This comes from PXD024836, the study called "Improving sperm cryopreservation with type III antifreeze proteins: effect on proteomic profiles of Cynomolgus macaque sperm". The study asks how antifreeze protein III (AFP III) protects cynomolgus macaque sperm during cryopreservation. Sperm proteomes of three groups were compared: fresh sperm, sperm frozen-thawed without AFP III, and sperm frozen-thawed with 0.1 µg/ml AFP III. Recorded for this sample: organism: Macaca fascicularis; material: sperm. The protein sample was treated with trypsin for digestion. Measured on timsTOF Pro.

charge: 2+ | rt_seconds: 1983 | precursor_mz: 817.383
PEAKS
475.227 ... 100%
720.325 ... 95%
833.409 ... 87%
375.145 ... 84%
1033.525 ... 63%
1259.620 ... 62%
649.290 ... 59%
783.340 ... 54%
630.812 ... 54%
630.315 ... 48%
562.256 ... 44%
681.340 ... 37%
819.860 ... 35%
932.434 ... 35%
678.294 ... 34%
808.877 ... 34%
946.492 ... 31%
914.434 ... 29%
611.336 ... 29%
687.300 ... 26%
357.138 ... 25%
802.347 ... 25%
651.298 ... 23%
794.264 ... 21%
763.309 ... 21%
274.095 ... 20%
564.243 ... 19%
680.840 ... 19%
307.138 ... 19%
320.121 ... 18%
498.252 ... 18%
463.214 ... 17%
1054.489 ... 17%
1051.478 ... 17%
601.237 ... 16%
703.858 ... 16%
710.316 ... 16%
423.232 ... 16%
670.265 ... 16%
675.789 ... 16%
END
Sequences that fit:
- ASDTPESLLASSPAC(cam)K	0.99
Theoretical neutral mass: 1632.7665 Da; Share of listed intensity explained: 71%; Bond coverage: 10 of 15; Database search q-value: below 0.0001; Neutral mass: 1632.751 Da
Assigned peaks: {"475.227": "y4", "720.325": "y7", "833.409": "y8", "375.145": "b4", "1033.525": "y10", "1259.620": "y12", "649.290": "y6", "783.340": "b8-18", "630.812": "y12^2+ isotope", "630.315": "y12^2+", "562.256": "y5", "808.877": "precursor-17^2+", "946.492": "y9", "914.434": "b9", "611.336": "int. PESLLA", "357.138": "b4-18", "274.095": "b3", "680.840": "y13^2+", "307.138": "y2", "1054.489": "b11-18", "601.237": "b6", "670.265": "b7-18"}